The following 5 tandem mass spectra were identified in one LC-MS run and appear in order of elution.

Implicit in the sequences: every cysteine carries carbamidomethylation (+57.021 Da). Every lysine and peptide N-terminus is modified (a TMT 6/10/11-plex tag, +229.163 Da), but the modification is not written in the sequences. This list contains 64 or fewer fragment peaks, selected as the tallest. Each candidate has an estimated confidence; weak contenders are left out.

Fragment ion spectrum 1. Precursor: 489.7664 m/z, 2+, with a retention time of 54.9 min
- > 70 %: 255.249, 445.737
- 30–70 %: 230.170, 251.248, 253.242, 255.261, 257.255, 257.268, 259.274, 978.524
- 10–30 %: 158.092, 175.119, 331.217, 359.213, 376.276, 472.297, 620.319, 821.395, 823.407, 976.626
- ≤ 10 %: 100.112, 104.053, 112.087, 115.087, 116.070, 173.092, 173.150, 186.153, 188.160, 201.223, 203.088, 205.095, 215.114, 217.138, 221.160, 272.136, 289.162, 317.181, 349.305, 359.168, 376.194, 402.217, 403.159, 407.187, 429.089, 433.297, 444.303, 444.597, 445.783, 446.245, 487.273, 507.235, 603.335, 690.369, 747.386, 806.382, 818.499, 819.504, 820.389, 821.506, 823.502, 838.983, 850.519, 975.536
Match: EIMSGGR, probability 99%
Mods: only the fixed ones
Monoisotopic mass: 977.5167 Da
Matched intensity: 26%
Neutral mass: 977.518 Da
Marked peaks: imm. M = 104.053, imm. R-NH3 = 112.087, y1-NH3 = 158.092, y1 = 175.119, y2-NH3 = 215.114, whole tag = 230.170, y3-NH3 = 272.136, y3 = 289.162, a1 = 331.217, y4-NH3 = 359.168, b1 = 359.213, y4 = 376.194, a2 = 444.303, b2 = 472.297, y5 = 507.235, b3 = 603.335, y6 = 620.319, b4 = 690.369, b5 = 747.386, prec = 978.524

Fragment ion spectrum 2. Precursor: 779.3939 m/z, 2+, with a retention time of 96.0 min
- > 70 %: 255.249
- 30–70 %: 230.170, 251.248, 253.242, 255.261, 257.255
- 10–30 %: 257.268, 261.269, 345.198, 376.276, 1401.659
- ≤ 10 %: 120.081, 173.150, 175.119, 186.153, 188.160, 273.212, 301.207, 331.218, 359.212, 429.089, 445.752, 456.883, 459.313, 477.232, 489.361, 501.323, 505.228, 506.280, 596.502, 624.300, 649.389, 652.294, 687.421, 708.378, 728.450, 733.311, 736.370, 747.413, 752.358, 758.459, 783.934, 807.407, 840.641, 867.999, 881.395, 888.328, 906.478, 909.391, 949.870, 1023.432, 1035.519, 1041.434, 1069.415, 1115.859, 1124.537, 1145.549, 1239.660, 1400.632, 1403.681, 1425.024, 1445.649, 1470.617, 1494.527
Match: DCFQECLK, probability 90%
Mods: only the fixed ones
Monoisotopic mass: 1556.7733 Da
Matched intensity: 20%
Neutral mass: 1556.773 Da
Marked peaks: imm. F = 120.081, whole tag = 230.170, b1 = 345.198, y1 = 376.276, a2 = 477.232, y2 = 489.361, b2 = 505.228, a3 = 624.300, y3 = 649.389, b3 = 652.294, a5 = 881.395, y5 = 906.478, b5 = 909.391, a6 = 1041.434, b6 = 1069.415

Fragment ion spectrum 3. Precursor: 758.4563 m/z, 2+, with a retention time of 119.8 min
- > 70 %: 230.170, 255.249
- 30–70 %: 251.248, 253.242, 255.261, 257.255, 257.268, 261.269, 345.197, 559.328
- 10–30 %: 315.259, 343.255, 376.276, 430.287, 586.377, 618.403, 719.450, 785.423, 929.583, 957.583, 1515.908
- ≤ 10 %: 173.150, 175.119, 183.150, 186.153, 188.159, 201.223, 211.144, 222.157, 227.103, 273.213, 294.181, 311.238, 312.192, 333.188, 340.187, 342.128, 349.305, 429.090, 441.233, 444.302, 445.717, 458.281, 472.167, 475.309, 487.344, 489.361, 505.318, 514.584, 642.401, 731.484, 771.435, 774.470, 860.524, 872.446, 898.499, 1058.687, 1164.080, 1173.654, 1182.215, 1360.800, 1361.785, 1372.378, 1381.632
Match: ITDPEILEK, probability 99%
Mods: only the fixed ones
Monoisotopic mass: 1514.8962 Da
Matched intensity: 29%
Neutral mass: 1514.898 Da
Marked peaks: whole tag = 230.170, a1 = 315.259, b1 = 343.255, y1 = 376.276, b2 = 444.302, y2 = 505.318, b3 = 559.328, y3 = 618.403, y4 = 731.484, b5 = 785.423, y5 = 860.524, b6 = 898.499, y6 = 957.583, y8 = 1173.654, prec = 1515.908

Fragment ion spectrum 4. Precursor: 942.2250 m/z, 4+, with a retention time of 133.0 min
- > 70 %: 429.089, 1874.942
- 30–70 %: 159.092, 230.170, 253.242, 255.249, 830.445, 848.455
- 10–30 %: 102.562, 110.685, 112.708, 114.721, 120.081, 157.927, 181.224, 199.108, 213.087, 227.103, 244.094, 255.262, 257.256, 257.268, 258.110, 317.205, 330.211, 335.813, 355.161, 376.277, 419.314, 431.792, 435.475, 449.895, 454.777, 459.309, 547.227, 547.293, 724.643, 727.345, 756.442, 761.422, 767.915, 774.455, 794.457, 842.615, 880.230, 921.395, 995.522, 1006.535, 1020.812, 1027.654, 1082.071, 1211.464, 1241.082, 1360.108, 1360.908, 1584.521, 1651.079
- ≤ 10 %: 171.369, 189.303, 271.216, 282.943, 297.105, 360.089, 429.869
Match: STELTSWPEQENFLPDENQNAEDKEK, probability 90%
Mods: only the fixed ones
Monoisotopic mass: 3764.8626 Da
Matched intensity: 30%
Neutral mass: 3764.871 Da
Marked peaks: imm. F = 120.081, imm. W = 159.092, whole tag = 230.170, b1 = 317.205, int(PEQ) = 355.161, y1 = 376.277, y3^2 = 431.792, b3 = 547.293, b5 = 761.422, b6-H2O = 830.445, b6 = 848.455, y12 = 1874.942

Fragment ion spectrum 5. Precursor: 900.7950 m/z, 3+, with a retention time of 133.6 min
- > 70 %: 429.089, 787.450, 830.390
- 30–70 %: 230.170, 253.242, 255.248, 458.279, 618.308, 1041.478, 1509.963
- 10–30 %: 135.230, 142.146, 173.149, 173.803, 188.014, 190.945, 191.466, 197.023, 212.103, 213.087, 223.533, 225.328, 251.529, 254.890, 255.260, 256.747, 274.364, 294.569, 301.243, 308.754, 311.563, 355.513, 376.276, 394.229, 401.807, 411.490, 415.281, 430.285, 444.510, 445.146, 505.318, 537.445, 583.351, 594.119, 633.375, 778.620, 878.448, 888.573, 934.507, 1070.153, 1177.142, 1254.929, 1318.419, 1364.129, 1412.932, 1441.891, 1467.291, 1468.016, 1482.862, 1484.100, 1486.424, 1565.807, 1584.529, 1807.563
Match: VECPDPNVLENGNVFPGQEK, probability 90%
Mods: only the fixed ones
Monoisotopic mass: 2699.3631 Da
Matched intensity: 31%
Neutral mass: 2699.363 Da
Marked peaks: whole tag = 230.170, a1 = 301.243, y1 = 376.276, y5^2 = 394.229, a2 = 430.285, b2 = 458.279, y2 = 505.318, b3 = 618.308, y3 = 633.375, y5 = 787.450, b5 = 830.390, y6 = 934.507, b7 = 1041.478

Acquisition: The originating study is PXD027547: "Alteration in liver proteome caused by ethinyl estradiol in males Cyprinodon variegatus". The biological source of the sample is Cyprinodon variegatus. Sample conditions: run type: fraction series; material: liver; sex: male; TMT mix: 5 ethinyl estradiol 100 ng/L pools and 5 solvent control (DMSO) pools; time: 7 days exposure. Proteins were cut into peptides with trypsin. For these measurements the instrument was LTQ Orbitrap Elite.